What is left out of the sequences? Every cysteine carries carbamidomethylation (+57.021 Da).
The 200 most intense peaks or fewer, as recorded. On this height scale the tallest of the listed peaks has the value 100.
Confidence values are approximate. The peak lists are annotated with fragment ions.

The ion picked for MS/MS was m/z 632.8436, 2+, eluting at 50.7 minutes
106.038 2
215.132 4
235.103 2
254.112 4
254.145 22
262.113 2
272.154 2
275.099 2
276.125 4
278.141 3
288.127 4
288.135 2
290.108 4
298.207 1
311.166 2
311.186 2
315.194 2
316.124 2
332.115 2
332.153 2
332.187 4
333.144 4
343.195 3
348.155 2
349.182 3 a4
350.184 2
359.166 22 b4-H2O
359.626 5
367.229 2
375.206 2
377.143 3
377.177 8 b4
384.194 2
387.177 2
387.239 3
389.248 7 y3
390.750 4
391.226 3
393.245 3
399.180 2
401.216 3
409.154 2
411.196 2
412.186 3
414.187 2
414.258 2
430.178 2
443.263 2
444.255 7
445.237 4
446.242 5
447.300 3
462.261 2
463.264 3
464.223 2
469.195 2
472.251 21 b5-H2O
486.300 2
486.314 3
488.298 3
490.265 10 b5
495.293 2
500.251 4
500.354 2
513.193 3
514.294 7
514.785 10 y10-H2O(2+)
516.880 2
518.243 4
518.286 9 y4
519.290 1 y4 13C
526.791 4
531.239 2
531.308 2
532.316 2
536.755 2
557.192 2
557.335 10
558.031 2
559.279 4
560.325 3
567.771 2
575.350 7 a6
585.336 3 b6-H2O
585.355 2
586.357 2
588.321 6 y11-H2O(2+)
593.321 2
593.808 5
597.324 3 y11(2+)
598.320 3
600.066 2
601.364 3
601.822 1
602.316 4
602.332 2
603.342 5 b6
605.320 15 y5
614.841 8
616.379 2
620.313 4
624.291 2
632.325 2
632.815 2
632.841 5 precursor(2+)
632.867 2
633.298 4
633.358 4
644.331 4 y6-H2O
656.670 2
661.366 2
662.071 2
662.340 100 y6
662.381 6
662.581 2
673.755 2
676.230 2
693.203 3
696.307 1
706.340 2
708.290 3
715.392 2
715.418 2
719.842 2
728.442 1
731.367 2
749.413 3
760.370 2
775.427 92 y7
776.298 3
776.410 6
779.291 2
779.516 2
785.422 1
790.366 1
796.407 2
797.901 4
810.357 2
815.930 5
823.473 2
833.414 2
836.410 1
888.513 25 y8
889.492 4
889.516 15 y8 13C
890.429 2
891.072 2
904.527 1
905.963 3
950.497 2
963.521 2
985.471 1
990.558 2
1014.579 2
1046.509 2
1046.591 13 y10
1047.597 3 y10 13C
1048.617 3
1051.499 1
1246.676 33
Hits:
#1 AFGTILGSEITR, probability 99%
Formula: C56H93N15O18; Calculated monoisotopic mass: 1263.6823 Da; Mass error: -7.6 ppm; Matched intensity: 48%; Order not fixed by the main ion series: G3-T4, I10-R12

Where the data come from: Protease for the digest: trypsin.